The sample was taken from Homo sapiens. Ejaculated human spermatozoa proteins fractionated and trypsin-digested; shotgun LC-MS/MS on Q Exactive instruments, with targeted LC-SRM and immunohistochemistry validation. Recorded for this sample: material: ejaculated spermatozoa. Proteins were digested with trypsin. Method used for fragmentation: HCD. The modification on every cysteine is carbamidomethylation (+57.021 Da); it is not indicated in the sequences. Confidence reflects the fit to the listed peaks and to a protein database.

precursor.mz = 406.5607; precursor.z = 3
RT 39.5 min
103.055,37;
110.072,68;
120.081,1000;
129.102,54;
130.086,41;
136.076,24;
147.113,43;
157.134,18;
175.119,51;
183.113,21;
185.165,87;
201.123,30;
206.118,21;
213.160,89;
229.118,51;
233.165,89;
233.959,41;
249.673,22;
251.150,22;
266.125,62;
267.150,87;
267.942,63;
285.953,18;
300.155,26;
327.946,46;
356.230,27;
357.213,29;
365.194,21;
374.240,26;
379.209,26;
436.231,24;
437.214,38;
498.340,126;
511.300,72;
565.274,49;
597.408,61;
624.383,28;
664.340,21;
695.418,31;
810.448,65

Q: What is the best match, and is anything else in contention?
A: FFLDALHQVK
Certainty: almost certain

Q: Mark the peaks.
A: 120.081 [imm(F)], 267.150 [a2], 511.300 [y4], 110.072 [imm(H)], 810.448 [y7], 266.125 [internal-HQ], 129.102 [y1-H2O], 229.118 [internal-LD], 147.113 [y1], 130.086 [y1-NH3], 437.214 [internal-DALH], 695.418 [y6], 201.123 [internal-LD-CO], 357.213 [y3-NH3], 624.383 [y5], 356.230 [y3-H2O], 300.155 [internal-LDA], 379.209 [internal-LHQ], 374.240 [y3], 251.150 [internal-LH], 365.194 [internal-HQV]

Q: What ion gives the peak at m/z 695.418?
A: m/z 695.418: y6, the last 6 residues (ALHQVK), charge 1+.

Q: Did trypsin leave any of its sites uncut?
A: No, none.

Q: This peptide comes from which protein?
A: Basal body-orientation factor 1 (BBOF1, Q8ND07), residues 362 to 371.

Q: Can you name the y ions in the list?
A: y1, y3, y4, y5, y6 and y7.